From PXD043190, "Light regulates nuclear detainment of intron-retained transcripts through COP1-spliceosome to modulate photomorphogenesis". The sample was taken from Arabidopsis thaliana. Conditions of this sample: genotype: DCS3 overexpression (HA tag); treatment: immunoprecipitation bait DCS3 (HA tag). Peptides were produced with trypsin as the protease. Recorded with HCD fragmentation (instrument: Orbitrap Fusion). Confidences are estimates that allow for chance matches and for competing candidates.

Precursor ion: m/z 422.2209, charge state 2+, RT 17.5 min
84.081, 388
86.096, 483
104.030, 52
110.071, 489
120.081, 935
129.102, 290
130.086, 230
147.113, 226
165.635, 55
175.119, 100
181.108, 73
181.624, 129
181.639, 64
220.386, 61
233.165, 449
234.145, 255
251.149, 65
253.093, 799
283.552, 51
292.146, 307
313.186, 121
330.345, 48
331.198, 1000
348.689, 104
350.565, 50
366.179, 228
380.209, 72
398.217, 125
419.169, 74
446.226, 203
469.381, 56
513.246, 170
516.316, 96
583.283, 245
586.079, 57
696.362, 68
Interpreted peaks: 147.113: y1 | 234.145: y2 | 331.198: y3 | 446.226: y4 | 583.283: y5 | 292.146: y5++ | 696.362: y6 | 348.689: y6++ | 398.217: b3 | 513.246: b4 | 129.102: y1-H2O | 130.086: y1-NH3 | 313.186: y3-H2O | 380.209: b3-H2O | 233.165: a2 | 251.149: int LH | 253.093: int HD | 366.179: int LHD | 84.081: imm K-NH3 | 86.096: imm L/I | 110.071: imm H | 120.081: imm F
Peptide call: FLHDPSK (0.99)
Mods: none | Molecular formula: C39H58N10O11 | Calculated monoisotopic mass: 842.4287 Da | Mass error: -1.7 ppm | Explained intensity: 88% | Backbone bonds with an ion: 6 of 6 | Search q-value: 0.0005 | Neutral mass: 842.427 Da | Order not fixed by the main ion series: none